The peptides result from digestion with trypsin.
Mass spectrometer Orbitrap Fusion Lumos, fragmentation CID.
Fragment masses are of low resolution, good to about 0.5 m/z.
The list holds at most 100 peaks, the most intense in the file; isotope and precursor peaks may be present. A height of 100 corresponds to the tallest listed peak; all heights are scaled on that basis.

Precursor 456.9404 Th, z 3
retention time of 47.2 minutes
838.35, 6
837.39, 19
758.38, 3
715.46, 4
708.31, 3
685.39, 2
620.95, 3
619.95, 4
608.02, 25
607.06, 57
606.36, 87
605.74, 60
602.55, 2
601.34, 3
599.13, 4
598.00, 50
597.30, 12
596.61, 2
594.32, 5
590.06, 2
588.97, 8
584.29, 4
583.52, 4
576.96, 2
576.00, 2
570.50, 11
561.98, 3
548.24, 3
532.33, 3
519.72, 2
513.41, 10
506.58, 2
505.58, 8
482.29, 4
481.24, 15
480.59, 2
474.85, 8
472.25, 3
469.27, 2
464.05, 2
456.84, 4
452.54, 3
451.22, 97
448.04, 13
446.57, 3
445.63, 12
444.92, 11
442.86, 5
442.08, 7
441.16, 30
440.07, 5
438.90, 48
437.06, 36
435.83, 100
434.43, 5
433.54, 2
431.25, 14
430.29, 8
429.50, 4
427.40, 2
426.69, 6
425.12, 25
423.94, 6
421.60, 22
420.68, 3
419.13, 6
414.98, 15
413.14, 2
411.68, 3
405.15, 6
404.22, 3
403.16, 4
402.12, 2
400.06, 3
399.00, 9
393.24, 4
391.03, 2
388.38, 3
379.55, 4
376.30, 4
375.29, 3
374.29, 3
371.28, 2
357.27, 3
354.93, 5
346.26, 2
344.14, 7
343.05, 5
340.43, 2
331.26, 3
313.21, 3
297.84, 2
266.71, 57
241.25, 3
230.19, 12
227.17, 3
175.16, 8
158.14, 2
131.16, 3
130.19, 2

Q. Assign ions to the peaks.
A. y1 +R (175.16) | y2 +K(+229.16) (532.33) | y2²⁺ (266.71) | y5²⁺ +LNE (444.92) | y6²⁺ +H (513.41) | b1 +(+229.16)-N (344.14) | b2 +H (481.24) | b3 +L (594.32) | b4 +N (708.31) | b5 +E (837.39) | b6²⁺ +K(+229.16) (598.00) | b6³⁺ (399.00) | p-H2O³⁺ (451.22) | b2 iso1 (482.29) | b5 iso1 (838.35)

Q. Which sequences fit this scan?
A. (+229.16)-NHLNEK(+229.16)R
Estimated probability: 95%
Could also be: none

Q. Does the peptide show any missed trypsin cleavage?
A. 1 altogether: after K6.

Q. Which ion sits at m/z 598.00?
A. The ion b6²⁺ gives the peak at m/z 598.00; it corresponds to the first 6 residues (NHLNEK), charge 2+.

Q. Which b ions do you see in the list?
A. b1, b2, b3, b4, b5 and b6.

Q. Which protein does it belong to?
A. DUF155 domain-containing protein (Rmnd1, Q1W176), residues 419 to 425.